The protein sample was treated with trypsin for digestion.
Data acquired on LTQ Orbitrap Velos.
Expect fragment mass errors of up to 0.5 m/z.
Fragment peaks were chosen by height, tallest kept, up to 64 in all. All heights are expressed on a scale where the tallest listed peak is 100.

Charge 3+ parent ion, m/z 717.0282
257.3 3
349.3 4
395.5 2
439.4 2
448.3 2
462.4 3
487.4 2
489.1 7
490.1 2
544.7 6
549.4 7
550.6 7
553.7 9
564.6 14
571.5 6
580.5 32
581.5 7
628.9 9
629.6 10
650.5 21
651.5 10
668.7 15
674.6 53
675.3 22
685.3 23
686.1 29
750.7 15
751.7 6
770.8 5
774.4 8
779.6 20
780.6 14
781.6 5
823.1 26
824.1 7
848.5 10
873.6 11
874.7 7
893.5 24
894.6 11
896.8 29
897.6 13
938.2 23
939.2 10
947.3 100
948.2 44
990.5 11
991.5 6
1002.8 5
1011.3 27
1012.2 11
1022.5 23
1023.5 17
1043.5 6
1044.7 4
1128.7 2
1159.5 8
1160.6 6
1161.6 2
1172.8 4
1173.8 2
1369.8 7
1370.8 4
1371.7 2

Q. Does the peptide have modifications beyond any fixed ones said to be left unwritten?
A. Negative.

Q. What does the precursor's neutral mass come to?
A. The calculation (m/z − 1.00728) × 3 returns 2148.063 Da.

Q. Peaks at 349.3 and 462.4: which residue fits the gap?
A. Peak-to-peak difference 113.1; matches leucine or isoleucine (L/I), residue mass 113.1.

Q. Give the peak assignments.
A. y3 349.3; y4 462.4; y5 549.4; y6 650.5; y8 893.5; y9 1022.5; y10 1159.5; y10^2 580.5; y12 1369.8; y12^2 685.3; y15^2 823.1; y16^2 896.8; y17^2 947.3; y18^2 1011.3; y18^3 674.6; b2 257.3; b8^2 439.4; b9 990.5; b10^2 564.6; b11^2 628.9; b12^2 686.1; b13^2 750.7; y10-18^2 571.5; y17-18^2 938.2; y7 or y14^2 779.6; y6 M+1 651.5; y8 M+1 894.6; b9 M+1 991.5; y9 M+1 1023.5; y10 M+1 1160.6

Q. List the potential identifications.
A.
1) KKTFSGMPIHENETSISSR [confident]

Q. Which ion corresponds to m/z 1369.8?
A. The ion y12 accounts for m/z 1369.8: the last 12 residues (PIHENETSISSR), charge 1+.

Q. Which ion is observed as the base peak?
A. Ion y17^2 is the peak at m/z 947.3: the last 17 residues (TFSGMPIHENETSISSR), charge 2+.

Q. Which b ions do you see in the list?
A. b2, b8, b9, b10, b11, b12 and b13.

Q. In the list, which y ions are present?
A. y3, y4, y5, y6, y8, y9, y10, y12, y15, y16, y17 and y18.